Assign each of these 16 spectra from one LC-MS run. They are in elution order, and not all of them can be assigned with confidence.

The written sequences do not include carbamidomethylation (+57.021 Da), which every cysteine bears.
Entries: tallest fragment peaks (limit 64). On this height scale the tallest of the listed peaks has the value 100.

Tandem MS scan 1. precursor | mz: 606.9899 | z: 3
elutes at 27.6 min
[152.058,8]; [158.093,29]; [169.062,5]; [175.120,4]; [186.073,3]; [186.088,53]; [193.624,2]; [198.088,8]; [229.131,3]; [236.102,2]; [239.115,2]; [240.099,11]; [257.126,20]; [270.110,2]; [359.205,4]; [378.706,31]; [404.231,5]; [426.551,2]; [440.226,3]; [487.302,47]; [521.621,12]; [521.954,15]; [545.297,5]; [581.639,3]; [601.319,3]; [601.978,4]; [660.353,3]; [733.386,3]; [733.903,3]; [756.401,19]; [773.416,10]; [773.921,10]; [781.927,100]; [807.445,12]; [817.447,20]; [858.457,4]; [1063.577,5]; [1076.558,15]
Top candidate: NAAPGERPAAKPGDKPSR
How sure: 90%
Other candidates: none
Formula: C76H127N27O25
Protein's organism: Ruegeria pomeroyi
Peak identities:
175.12 → y1
359.21 → y3
487.30 → y4
756.40 → y7
378.71 → y7(2+)
781.93 → y15(2+)
521.62 → y15(3+)
817.45 → y16(2+)
545.30 → y16(3+)
186.09 → b2
257.13 → b3
1063.58 → b11
773.42 → y15-NH3(2+)
169.06 → b2-NH3
239.12 → b3-H2O
240.10 → b3-NH3
158.09 → a2
229.13 → a3
601.32 → precursor-NH3(3+)
270.11 → int PGD
440.23 → int PGER
521.95 → y15(3+) 13C
773.92 → y15-NH3(2+) 13C

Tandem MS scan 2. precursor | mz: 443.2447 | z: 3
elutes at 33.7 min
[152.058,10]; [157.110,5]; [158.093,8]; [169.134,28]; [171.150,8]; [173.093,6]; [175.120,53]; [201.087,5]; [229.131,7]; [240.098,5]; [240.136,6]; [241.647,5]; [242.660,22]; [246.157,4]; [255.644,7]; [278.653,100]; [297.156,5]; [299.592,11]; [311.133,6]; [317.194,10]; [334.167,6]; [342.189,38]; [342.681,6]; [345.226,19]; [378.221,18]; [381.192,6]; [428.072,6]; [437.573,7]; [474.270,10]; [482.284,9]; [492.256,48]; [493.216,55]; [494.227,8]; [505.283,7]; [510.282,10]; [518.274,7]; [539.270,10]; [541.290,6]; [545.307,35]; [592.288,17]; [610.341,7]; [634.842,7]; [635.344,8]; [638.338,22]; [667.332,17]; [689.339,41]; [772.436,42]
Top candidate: RRQDAGVAEVAR
How sure: 99%
Other candidates: none
Formula: C53H94N22O18
Protein's organism: Ruegeria pomeroyi
Peak identities:
175.12 → y1
246.16 → y2
345.23 → y3
474.27 → y4
545.31 → y5
772.44 → y8
157.11 → b2(2+)
278.65 → b4(2+)
342.68 → b6(2+)
492.26 → b9(2+)
158.09 → y1-NH3
229.13 → y2-NH3
539.27 → b4-NH3
667.33 → b6-NH3
334.17 → b6-NH3(2+)
437.57 → precursor-NH3(3+)
173.09 → int AE-CO
201.09 → int AE

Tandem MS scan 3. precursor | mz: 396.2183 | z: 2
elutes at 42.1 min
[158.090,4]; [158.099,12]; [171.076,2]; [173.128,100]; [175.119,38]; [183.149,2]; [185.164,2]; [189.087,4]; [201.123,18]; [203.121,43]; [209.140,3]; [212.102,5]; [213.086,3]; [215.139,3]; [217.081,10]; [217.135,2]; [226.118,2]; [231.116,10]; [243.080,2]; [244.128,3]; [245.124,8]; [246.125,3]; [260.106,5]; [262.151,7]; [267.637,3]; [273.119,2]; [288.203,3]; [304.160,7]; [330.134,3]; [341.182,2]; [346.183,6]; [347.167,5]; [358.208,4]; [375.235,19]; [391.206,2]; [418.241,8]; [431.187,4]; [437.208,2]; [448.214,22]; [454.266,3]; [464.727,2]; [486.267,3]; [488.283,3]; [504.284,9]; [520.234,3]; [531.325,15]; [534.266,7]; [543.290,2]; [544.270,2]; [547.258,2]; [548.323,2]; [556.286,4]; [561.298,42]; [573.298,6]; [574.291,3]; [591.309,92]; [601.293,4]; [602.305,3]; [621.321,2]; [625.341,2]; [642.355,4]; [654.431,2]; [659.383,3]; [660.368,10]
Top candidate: SLSEISR
How sure: 60%
Other candidates: SISELSR (30%)
These differ only by I and L, which have the same mass.
Peak identities for the first candidate:
175.12 → y1
262.15 → y2
375.24 → y3
591.31 → y5
201.12 → b2
158.09 → y1-NH3
245.12 → y2-NH3
358.21 → y3-NH3
486.27 → y4-H2O
244.13 → y4-NH3(2+)
573.30 → y5-H2O
173.13 → a2
189.09 → int SE-CO
217.08 → int SE
Probable second peptide in the scan: MVITGDR/2 at m/z 396.21, with b2 231.12, y3 347.17, y4 448.21, y5 561.30, y6 660.37

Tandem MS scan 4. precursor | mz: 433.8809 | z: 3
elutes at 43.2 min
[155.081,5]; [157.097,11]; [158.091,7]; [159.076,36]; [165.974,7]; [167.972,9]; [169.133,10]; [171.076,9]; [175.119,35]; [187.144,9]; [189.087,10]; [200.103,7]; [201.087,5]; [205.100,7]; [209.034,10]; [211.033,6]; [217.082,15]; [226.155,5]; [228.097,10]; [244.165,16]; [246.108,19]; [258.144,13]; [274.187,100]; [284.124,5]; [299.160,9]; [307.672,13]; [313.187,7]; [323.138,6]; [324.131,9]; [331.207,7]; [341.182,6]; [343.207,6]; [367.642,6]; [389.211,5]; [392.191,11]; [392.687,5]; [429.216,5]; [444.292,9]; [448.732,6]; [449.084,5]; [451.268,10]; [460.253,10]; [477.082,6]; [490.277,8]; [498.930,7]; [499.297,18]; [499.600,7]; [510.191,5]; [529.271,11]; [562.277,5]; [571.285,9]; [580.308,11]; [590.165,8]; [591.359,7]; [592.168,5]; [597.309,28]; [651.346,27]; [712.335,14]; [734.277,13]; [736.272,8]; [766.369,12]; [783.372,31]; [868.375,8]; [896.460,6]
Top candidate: SASGTIADHADVR
How sure: 99%
Other candidates: none
Formula: C52H86N18O21
Protein's organism: Ruegeria pomeroyi
Peak identities:
175.12 → y1
274.19 → y2
389.21 → y3
460.25 → y4
597.31 → y5
299.16 → y5(2+)
712.34 → y6
783.37 → y7
392.19 → y7(2+)
896.46 → y8
448.73 → y8(2+)
571.29 → y11(2+)
159.08 → b2
246.11 → b3
158.09 → y1-NH3
562.28 → y11-H2O(2+)
228.10 → b3-H2O
324.13 → int ADH

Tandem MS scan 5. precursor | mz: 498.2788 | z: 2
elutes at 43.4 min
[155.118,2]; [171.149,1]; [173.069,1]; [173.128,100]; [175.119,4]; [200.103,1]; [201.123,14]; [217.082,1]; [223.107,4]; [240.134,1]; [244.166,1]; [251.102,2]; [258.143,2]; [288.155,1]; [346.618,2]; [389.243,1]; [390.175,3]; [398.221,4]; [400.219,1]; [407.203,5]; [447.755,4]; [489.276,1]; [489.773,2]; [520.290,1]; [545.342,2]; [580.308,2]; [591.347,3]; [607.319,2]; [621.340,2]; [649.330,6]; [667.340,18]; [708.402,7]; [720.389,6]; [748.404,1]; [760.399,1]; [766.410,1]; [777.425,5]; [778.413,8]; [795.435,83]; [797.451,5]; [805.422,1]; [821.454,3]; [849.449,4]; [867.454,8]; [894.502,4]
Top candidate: TVSYRLEK
How sure: 99%
Other candidates: none
Formula: C44H74N12O14
Protein's organism: Ruegeria pomeroyi
Peak identities:
389.24 → y3
545.34 → y4
708.40 → y5
795.44 → y6
398.22 → y6(2+)
894.50 → y7
447.76 → y7(2+)
201.12 → b2
288.16 → b3
607.32 → b5
849.45 → b7
258.14 → y2-H2O
777.43 → y6-H2O
778.41 → y6-NH3
173.13 → a2
821.45 → a7
489.28 → precursor-H2O(2+)
223.11 → int SY-CO
251.10 → int SY
407.20 → int SYR
520.29 → int SYRL
489.77 → precursor-H2O(2+) 13C

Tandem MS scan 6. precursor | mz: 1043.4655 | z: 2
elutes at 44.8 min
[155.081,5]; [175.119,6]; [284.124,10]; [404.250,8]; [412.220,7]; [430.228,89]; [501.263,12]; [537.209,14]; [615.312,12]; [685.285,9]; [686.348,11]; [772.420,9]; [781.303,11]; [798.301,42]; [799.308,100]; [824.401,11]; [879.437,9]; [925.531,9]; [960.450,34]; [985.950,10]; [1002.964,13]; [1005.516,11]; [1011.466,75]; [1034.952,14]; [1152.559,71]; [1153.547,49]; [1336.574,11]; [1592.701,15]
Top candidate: DSGDYKDHVM[+15.9949]HVANAPGEK
How sure: 90%
Other candidates: none
Formula: C87H132N26O32S
Protein's organism: Ruegeria pomeroyi
Peak identities:
430.23 → y4
501.26 → y5
615.31 → y6
686.35 → y7
985.95 → y18(2+)
781.30 → b7
412.22 → y4-H2O
1005.52 → y10-CH4SO
1592.70 → b15-CH4SO
1011.47 → precursor-CH4SO(2+)
1034.95 → precursor-NH3(2+)
284.12 → int PGE

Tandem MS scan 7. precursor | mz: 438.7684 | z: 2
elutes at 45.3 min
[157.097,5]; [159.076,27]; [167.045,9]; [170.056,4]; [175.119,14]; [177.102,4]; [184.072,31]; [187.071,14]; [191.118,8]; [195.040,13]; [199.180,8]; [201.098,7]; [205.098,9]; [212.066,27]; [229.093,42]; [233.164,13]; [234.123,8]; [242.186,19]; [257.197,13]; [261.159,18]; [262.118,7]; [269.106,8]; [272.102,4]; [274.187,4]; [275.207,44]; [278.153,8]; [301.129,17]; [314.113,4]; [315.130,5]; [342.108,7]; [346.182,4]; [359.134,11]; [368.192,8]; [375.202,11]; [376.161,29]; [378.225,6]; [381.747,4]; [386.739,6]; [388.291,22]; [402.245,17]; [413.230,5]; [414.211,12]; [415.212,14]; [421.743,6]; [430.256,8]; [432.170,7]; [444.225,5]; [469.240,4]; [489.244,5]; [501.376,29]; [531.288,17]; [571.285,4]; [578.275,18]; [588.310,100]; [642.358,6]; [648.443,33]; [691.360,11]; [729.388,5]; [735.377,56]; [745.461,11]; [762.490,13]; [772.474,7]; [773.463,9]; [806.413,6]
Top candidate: NNFLIKK
How sure: 99%
Other candidates: none
Formula: C41H69N11O10
Protein's organism: Ruegeria pomeroyi
Peak identities:
275.21 → y2
388.29 → y3
501.38 → y4
648.44 → y5
762.49 → y6
381.75 → y6(2+)
229.09 → b2
376.16 → b3
489.24 → b4
257.20 → y2-H2O
745.46 → y6-NH3
212.07 → b2-NH3
359.13 → b3-NH3
201.10 → a2
430.26 → precursor-NH3(2+)
375.20 → int NFL
Probable second peptide in the scan: AAFGEQVR/2 at m/z 439.23, with y1 175.12, y2 274.19, y3 402.25, y4 531.29, y5 588.31, y6 735.38, y7 806.41

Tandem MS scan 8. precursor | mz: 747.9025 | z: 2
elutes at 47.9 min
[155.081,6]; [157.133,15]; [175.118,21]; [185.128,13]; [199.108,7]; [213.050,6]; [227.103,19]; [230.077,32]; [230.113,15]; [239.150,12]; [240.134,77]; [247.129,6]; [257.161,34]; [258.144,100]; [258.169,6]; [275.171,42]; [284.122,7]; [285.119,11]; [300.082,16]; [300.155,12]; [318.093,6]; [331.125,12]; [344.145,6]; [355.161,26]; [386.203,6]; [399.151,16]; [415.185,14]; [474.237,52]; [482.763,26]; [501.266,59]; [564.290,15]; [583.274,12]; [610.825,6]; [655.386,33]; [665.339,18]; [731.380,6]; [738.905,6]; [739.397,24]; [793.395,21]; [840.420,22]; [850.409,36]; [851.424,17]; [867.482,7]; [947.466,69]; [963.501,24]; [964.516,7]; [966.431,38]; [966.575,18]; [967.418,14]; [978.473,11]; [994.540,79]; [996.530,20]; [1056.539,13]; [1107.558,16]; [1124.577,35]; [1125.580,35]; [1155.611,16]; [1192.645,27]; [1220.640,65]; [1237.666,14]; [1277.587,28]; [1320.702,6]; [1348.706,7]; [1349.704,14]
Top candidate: GSLLGARPGGQPEQK
How sure: 99%
Other candidates: none
Formula: C63H107N21O21
Protein's organism: Ruegeria pomeroyi
Peak identities:
275.17 → y2
501.27 → y4
840.42 → y8
996.53 → y9
1124.58 → y11
1237.67 → y12
258.14 → b3
655.39 → b7
994.54 → b11
1220.64 → b13
610.83 → b13(2+)
1348.71 → b14
257.16 → y2-H2O
386.20 → y3-H2O
1107.56 → y11-NH3
240.13 → b3-H2O
1192.65 → a13
1320.70 → a14
738.91 → precursor-H2O(2+)
739.40 → precursor-NH3(2+)
155.08 → int PG
199.11 → int PE-CO
227.10 → int PE
355.16 → int QPE
1125.58 → y11 13C

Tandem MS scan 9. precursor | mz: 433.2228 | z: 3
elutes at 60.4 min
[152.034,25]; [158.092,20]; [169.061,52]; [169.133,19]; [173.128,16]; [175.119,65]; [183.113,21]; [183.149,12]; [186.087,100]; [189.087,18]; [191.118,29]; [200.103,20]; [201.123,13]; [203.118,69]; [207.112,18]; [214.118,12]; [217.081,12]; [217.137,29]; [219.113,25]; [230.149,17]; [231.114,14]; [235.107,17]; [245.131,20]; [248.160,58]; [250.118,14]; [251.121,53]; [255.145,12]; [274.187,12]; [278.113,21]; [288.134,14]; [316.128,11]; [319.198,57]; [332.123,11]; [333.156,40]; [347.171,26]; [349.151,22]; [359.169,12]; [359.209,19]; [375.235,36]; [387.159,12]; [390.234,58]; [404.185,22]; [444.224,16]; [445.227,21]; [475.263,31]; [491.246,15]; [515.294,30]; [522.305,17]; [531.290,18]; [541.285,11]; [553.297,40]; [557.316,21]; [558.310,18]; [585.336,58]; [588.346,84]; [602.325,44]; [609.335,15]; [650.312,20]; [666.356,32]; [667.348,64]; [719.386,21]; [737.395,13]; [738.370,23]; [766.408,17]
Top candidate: GQFAQVNYAATK
How sure: 99%
Other candidates: none
Formula: C58H88N16O18
Protein's organism: Ruegeria pomeroyi
Peak identities:
248.16 → y2
319.20 → y3
390.23 → y4
553.30 → y5
766.41 → y7
186.09 → b2
333.16 → b3
230.15 → y2-H2O
650.31 → y6-NH3
169.06 → b2-NH3
316.13 → b3-NH3
158.09 → a2
347.17 → int QFA
349.15 → int NYA
Probable second peptide in the scan: KNGSGIAGSFTVR/3 at m/z 431.90, with y1 175.12, y2 274.19, y3 375.24, y4 522.31, y5 609.34, y6 666.36, y7 737.40

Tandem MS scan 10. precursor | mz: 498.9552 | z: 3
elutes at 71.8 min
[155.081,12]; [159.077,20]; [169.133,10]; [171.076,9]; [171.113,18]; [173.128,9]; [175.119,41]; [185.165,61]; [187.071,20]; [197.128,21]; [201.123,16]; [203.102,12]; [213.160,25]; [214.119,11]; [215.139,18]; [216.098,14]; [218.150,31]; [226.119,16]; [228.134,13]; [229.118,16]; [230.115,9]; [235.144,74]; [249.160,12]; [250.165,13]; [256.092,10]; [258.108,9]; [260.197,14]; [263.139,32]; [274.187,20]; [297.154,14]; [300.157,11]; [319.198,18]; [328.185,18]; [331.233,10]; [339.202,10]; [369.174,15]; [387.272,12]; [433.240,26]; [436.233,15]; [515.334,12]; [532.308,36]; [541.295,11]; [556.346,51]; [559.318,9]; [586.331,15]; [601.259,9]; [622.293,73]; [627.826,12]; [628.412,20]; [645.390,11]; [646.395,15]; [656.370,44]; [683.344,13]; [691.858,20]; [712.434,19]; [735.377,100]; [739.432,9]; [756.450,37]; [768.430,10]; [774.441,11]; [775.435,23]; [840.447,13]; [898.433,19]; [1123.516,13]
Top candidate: TPVKDIEGVGPALAK
How sure: 90%
Other candidates: none
Formula: C67H115N17O21
Protein's organism: Ruegeria pomeroyi
Peak identities:
218.15 → y2
331.23 → y3
250.17 → y5(2+)
556.35 → y6
712.43 → y8
541.30 → b5
840.45 → b8
201.12 → y2-NH3
171.11 → a2
Probable second peptide in the scan: VYLGENFR/2 at m/z 499.26, with y1 175.12, b2 263.14, b4 433.24, y3 436.23, y5 622.29, y6 735.38

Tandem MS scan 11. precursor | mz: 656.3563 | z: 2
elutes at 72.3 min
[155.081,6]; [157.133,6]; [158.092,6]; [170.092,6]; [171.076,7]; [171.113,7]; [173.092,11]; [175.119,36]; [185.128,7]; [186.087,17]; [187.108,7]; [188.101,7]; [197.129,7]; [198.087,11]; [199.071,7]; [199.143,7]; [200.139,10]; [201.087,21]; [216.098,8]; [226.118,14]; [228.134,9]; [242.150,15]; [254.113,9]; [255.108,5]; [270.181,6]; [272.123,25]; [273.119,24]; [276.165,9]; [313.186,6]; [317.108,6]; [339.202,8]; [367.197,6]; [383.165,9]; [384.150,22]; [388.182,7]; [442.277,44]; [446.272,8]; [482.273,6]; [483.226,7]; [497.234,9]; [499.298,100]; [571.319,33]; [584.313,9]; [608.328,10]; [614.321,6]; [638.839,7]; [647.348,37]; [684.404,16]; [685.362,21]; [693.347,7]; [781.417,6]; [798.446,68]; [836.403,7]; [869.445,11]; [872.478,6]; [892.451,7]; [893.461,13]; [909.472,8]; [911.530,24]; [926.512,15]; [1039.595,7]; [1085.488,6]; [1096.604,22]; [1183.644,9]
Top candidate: QSGQLNIEGPIR
How sure: 99%
Other candidates: none
Formula: C55H94N18O19
Protein's organism: Ruegeria pomeroyi
Peak identities:
175.12 → y1
442.28 → y4
571.32 → y5
684.40 → y6
798.45 → y7
911.53 → y8
1039.60 → y9
1096.60 → y10
1183.64 → y11
216.10 → b2
273.12 → b3
158.09 → y1-NH3
781.42 → y7-NH3
198.09 → b2-H2O
199.07 → b2-NH3
255.11 → b3-H2O
383.17 → b4-H2O
384.15 → b4-NH3
497.23 → b5-NH3
188.10 → a2
647.35 → precursor-H2O(2+)
155.08 → int GP
186.09 → int GQ
200.14 → int LN-CO
228.13 → int LN
242.15 → int QL

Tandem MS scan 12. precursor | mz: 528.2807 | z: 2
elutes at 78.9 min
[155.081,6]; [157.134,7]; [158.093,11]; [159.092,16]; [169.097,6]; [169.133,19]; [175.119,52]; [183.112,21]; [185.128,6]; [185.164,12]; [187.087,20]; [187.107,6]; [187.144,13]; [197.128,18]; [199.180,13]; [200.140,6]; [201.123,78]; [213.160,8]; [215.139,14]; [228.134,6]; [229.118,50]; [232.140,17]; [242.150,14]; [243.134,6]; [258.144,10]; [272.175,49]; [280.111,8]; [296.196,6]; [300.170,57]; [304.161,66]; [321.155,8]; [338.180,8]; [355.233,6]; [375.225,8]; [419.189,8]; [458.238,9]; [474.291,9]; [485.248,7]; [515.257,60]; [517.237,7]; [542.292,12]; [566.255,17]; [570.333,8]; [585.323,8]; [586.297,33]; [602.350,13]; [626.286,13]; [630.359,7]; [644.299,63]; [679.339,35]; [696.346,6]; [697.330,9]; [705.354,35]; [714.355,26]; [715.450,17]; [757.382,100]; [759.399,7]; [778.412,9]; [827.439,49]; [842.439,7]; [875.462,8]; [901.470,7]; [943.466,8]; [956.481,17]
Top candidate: VELQTFYR
How sure: 99%
Other candidates: none
Formula: C49H74N12O14
Protein's organism: Ruegeria pomeroyi
Peak identities:
175.12 → y1
338.18 → y2
485.25 → y3
586.30 → y4
714.36 → y5
827.44 → y6
956.48 → y7
229.12 → b2
158.09 → y1-NH3
321.16 → y2-NH3
696.35 → y5-H2O
697.33 → y5-NH3
201.12 → a2
Probable second peptide in the scan: KPATGSYPVLFDER/3 at m/z 527.28, with y2 304.16, y3 419.19, b6 542.29, y4 566.26, y5 679.34, b7 705.35, y6 778.41, y7 875.46, b9 901.47

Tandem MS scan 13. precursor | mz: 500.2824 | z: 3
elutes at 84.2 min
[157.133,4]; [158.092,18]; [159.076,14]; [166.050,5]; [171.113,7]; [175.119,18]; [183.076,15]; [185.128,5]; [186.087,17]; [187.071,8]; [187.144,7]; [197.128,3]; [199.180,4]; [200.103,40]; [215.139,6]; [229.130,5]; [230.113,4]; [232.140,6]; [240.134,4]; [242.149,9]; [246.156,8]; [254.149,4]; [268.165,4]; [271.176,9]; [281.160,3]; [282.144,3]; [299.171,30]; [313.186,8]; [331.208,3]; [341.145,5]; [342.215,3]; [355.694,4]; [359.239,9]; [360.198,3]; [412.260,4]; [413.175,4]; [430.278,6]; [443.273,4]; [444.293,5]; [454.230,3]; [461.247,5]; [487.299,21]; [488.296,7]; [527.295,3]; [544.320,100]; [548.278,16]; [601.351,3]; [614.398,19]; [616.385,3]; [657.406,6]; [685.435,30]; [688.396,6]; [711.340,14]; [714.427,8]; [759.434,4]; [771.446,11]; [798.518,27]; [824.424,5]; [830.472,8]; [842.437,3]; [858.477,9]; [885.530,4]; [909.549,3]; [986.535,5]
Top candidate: NALITGASGGIGGAIAR
How sure: 99%
Other candidates: none
Formula: C63H111N21O21
Protein's organism: Ruegeria pomeroyi
Peak identities:
175.12 → y1
246.16 → y2
359.24 → y3
430.28 → y4
487.30 → y5
544.32 → y6
657.41 → y7
714.43 → y8
771.45 → y9
858.48 → y10
986.54 → y12
186.09 → b2
299.17 → b3
842.44 → b10
229.13 → y2-NH3
342.22 → y3-NH3
527.30 → y6-NH3
281.16 → b3-H2O
282.14 → b3-NH3
824.42 → b10-H2O
158.09 → a2
271.18 → a3
157.13 → int AL-CO
159.08 → int TG
171.11 → int GI
185.13 → int AL
187.14 → int IT-CO
197.13 → int IT-H2O
215.14 → int IT
230.11 → int TGA
242.15 → int GAI
Probable second peptide in the scan: AQIAGLLVGR/2 at m/z 499.31, with b2 200.10, y2 232.14, b3 313.19, y3 331.21, y4 444.29, y6 614.40, y7 685.44, y8 798.52

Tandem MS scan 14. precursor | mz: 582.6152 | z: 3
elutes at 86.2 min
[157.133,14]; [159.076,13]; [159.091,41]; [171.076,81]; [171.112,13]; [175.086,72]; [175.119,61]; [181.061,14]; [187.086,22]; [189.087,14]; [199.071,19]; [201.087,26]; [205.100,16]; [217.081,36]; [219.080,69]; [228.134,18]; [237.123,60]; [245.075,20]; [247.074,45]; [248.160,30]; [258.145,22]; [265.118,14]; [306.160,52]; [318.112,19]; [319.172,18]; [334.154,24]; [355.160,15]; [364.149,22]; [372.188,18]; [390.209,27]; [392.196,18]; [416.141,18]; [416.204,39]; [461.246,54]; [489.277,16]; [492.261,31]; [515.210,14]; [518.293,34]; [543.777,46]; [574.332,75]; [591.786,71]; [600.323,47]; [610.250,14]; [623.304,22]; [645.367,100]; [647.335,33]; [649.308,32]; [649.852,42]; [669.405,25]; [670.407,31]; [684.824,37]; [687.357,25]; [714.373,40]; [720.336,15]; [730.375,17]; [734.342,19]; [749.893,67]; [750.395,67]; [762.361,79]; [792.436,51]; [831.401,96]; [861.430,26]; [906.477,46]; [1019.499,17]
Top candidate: TYSEFVSAVDEGNVTK
How sure: 90%
Other candidates: none
Formula: C76H116N18O29
Protein's organism: Ruegeria pomeroyi
Peak identities:
248.16 → y2
518.29 → y5
647.34 → y6
762.36 → y7
861.43 → y8
1019.50 → y10
265.12 → b2
610.25 → b5-H2O
237.12 → a2
Probable second peptide in the scan: SGLNFALAAGSR/2 at m/z 582.31, with y1 175.12, b3 258.15, y3 319.17, b4 372.19, y4 390.21, y5 461.25, y6 574.33, y7 645.37, y8 792.44, y9 906.48

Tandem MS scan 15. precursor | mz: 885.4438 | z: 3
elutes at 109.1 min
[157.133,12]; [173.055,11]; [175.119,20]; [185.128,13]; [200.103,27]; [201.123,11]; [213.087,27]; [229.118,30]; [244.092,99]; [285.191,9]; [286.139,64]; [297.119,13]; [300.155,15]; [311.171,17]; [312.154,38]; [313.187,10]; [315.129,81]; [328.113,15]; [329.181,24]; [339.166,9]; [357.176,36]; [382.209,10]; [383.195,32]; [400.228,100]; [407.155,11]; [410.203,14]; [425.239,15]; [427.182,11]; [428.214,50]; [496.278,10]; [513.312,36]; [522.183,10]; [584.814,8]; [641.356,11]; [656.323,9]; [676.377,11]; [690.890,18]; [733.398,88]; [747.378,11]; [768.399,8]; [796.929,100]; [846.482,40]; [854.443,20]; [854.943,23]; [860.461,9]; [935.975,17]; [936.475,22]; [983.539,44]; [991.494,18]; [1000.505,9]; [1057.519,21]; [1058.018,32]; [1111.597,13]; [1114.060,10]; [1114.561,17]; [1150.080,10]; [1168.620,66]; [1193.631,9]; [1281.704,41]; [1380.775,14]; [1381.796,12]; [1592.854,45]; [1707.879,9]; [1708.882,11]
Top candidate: LDGAALDQYDPDVLGQHIGYLPQR
How sure: 99%
Other candidates: none
Formula: C118H180N32O38
Protein's organism: Ruegeria pomeroyi
Peak identities:
175.12 → y1
400.23 → y3
513.31 → y4
676.38 → y5
733.40 → y6
846.48 → y7
983.54 → y8
1111.60 → y9
1168.62 → y10
584.81 → y10(2+)
1281.70 → y11
641.36 → y11(2+)
1380.78 → y12
690.89 → y12(2+)
1592.85 → y14
796.93 → y14(2+)
1707.88 → y15
854.44 → y15(2+)
935.98 → y16(2+)
1057.52 → y18(2+)
1114.06 → y19(2+)
229.12 → b2
286.14 → b3
357.18 → b4
428.21 → b5
656.32 → b7
991.49 → y17-NH3(2+)
339.17 → b4-H2O
410.20 → b5-H2O
201.12 → a2
329.18 → a4
157.13 → int AL-CO
173.06 → int DG
185.13 → int AL
200.10 → int GAA
213.09 → int DP
244.09 → int DQ
300.16 → int ALD
312.15 → int PDV
313.19 → int GAAL
315.13 → int DGAA
328.11 → int DPD
407.16 → int DQY
425.24 → int PDVL
427.18 → int DPDV
522.18 → int DQYD
854.94 → y15(2+) 13C
936.48 → y16(2+) 13C
1058.02 → y18(2+) 13C
1114.56 → y19(2+) 13C
1708.88 → y15 13C

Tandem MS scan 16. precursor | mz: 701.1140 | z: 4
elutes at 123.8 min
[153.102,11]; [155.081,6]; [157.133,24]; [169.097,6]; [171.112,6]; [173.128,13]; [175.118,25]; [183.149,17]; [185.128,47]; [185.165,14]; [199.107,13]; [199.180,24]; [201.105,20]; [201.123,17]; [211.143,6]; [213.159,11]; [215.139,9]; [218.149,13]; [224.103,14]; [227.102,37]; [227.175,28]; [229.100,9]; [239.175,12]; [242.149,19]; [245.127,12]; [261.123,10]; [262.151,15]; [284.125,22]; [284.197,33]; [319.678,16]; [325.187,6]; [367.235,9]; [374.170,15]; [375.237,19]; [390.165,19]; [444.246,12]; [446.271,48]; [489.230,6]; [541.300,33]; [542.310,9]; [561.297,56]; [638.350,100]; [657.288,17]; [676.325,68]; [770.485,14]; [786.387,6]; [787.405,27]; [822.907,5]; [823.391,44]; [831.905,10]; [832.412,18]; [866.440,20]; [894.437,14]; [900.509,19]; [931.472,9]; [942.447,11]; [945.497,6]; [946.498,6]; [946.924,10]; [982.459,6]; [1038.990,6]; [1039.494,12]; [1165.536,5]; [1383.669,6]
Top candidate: LAVLQTVALDDLREEPGSAFDDALSR
How sure: 99%
Other candidates: none
Formula: C121H197N33O43
Protein's organism: Ruegeria pomeroyi
Peak identities:
175.12 → y1
262.15 → y2
375.24 → y3
446.27 → y4
561.30 → y5
676.33 → y6
823.39 → y7
894.44 → y8
831.91 → y15(2+)
946.92 → y17(2+)
1038.99 → y19(2+)
185.13 → b2
284.20 → b3
245.13 → y2-NH3
822.91 → y15-H2O(2+)
945.50 → b18-H2O(2+)
157.13 → a2
284.13 → int EPG
832.41 → y15(2+) 13C
1039.49 → y19(2+) 13C
Probable second peptide in the scan: ILLSEPYEVPEFPADMTPMPPPEAK/4 at m/z 700.35, with y2 218.15, b2 227.18, y4 444.25, y5 541.30, y6 638.35, y8 866.44

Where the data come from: Species listed for the study: Alteromonas macleodii and Ruegeria pomeroyi DSS-3. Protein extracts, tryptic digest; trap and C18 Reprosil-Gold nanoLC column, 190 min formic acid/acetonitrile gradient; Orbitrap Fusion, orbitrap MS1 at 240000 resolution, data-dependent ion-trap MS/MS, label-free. The sample was digested using trypsin. The mass spectrometer was Orbitrap Fusion.